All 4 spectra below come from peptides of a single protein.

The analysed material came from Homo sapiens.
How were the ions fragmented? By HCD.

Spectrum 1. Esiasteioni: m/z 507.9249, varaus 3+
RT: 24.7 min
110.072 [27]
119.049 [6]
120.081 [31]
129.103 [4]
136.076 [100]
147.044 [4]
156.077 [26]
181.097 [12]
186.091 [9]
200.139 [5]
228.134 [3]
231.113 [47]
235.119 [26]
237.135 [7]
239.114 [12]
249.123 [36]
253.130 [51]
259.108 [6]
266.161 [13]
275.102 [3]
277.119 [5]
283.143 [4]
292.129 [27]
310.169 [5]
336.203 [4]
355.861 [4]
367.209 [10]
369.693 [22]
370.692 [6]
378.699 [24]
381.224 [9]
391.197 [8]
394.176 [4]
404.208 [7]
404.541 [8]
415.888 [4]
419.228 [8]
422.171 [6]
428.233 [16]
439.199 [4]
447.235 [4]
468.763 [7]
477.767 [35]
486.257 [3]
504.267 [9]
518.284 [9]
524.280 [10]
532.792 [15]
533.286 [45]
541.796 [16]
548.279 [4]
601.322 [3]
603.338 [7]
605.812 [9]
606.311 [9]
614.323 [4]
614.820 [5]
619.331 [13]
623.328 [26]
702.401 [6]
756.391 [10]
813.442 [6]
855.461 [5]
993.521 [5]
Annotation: 110.072 -> H immonium, 120.081 -> F immonium, 136.076 -> Y immonium, 156.077 -> y1, 200.139 -> int(QV-CO), 228.134 -> int(QV), 235.119 -> y2-H2O, 237.135 -> int(VH), 239.114 -> int(HT), 249.123 -> a2, 253.130 -> y2, 259.108 -> b2-H2O, 266.161 -> int(HK), 277.119 -> b2, 292.129 -> int(YQ), 310.169 -> y5++, 336.203 -> int(VVH), 367.209 -> int(THK), 369.693 -> y6-H2O++, 378.699 -> y6++, 381.224 -> y3, 391.197 -> int(YQV), 415.888 -> y10+++, 419.228 -> y7-H2O++, 422.171 -> b3-H2O, 428.233 -> y7++, 439.199 -> int(FYQ), 468.763 -> y8-H2O++, 477.767 -> y8++, 504.267 -> int(HTHK), 518.284 -> y4, 532.792 -> y9-H2O++, 533.286 -> y9-NH3++, 541.796 -> y9++, 601.322 -> y5-H2O, 614.323 -> y10-H2O++, 614.820 -> y10-NH3++, 619.331 -> y5, 623.328 -> y10++, 756.391 -> y6, 855.461 -> y7
Putative IDs:
  EFYQVVHTHKPH	confident

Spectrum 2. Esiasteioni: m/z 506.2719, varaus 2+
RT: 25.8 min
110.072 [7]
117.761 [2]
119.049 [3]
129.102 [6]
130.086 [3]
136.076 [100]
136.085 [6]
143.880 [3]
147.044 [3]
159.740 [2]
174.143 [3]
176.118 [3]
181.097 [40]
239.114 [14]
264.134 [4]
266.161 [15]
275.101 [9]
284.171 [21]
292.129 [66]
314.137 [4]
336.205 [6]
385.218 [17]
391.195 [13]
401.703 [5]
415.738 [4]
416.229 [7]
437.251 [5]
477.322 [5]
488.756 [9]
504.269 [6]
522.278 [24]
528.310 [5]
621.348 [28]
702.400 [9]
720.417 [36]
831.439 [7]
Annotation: 110.072 -> H immonium, 129.102 -> y1-H2O, 130.086 -> y1-NH3, 136.076 -> Y immonium, 239.114 -> int(HT), 264.134 -> a2, 266.161 -> y2-H2O, 275.101 -> b2-NH3, 284.171 -> y2, 292.129 -> b2, 336.205 -> int(VVH), 385.218 -> y3, 391.195 -> b3, 415.738 -> y7-H2O++, 416.229 -> y7-NH3++, 437.251 -> int(VVHT), 504.269 -> y4-H2O, 522.278 -> y4, 621.348 -> y5, 702.400 -> y6-H2O, 720.417 -> y6, 831.439 -> y7-NH3
Putative IDs:
  YQVVHTHK	confident

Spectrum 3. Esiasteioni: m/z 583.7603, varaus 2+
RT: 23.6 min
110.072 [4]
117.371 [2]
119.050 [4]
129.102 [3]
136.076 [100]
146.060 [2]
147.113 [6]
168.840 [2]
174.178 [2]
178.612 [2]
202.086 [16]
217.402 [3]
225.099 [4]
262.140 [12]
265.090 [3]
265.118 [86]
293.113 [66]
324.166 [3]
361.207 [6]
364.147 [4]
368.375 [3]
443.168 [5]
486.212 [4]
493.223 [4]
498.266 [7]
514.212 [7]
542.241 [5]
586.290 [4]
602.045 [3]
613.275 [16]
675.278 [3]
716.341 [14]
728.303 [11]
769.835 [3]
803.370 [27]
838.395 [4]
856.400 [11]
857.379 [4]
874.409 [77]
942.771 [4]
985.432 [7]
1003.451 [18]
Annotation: 110.072 -> H immonium, 129.102 -> y1-H2O, 136.076 -> Y immonium, 147.113 -> y1, 225.099 -> int(SH), 262.140 -> y2, 265.118 -> a2, 293.113 -> b2, 324.166 -> int(SHV), 361.207 -> y3, 364.147 -> b3, 443.168 -> int(SMSH), 493.223 -> y9-H2O++, 498.266 -> y4, 716.341 -> y6, 803.370 -> y7, 856.400 -> y8-H2O, 857.379 -> y8-NH3, 874.409 -> y8, 985.432 -> y9-H2O, 1003.451 -> y9
Putative IDs:
  YEASMSHVDK	confident

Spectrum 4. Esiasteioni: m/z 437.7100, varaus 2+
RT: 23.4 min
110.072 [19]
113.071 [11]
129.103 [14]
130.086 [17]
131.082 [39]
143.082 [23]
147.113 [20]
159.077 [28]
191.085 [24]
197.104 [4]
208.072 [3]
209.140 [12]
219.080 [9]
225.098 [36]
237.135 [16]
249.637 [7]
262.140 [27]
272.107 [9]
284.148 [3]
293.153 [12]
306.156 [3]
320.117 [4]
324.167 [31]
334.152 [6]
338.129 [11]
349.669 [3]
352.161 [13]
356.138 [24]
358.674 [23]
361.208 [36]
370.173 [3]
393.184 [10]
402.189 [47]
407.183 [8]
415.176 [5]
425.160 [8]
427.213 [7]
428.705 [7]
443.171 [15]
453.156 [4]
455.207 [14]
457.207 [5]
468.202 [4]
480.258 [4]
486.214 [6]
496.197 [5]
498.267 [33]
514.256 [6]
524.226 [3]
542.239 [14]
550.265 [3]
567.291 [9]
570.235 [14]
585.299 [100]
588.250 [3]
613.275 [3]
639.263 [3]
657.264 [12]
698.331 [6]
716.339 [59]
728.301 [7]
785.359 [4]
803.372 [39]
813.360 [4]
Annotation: 110.072 -> H immonium, 129.103 -> y1-H2O, 130.086 -> y1-NH3, 131.082 -> a2, 147.113 -> y1, 159.077 -> b2, 191.085 -> int(SM-CO), 197.104 -> int(SH-CO), 209.140 -> int(HV-CO), 219.080 -> int(SM), 225.098 -> int(SH), 237.135 -> int(HV), 249.637 -> y4++, 262.140 -> y2, 272.107 -> b3-H2O, 284.148 -> y5-H2O++, 293.153 -> y5++, 306.156 -> int(SHV-H2O), 324.167 -> int(SHV), 338.129 -> int(MSH-H2O), 349.669 -> y6-H2O++, 352.161 -> int(HVD), 356.138 -> int(MSH), 358.674 -> y6++, 361.208 -> y3, 393.184 -> y7-H2O++, 402.189 -> y7++, 428.705 -> p-H2O++, 443.171 -> int(SMSH), 455.207 -> int(MSHV), 480.258 -> y4-H2O, 496.197 -> b5-H2O, 498.267 -> y4, 567.291 -> y5-H2O, 585.299 -> y5, 613.275 -> b6, 698.331 -> y6-H2O, 716.339 -> y6, 728.301 -> b7, 785.359 -> y7-H2O, 803.372 -> y7
Putative IDs:
  ASMSHVDK	confident

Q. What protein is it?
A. Inositol polyphosphate-5-phosphatase A (INPP5A, Q14642).

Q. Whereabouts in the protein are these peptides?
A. EFYQVVHTHKPH (36-47), YQVVHTHK (38-45), YEASMSHVDK (61-70), ASMSHVDK (63-70).

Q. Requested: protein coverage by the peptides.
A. That is 22 of 412 residues, so 5%.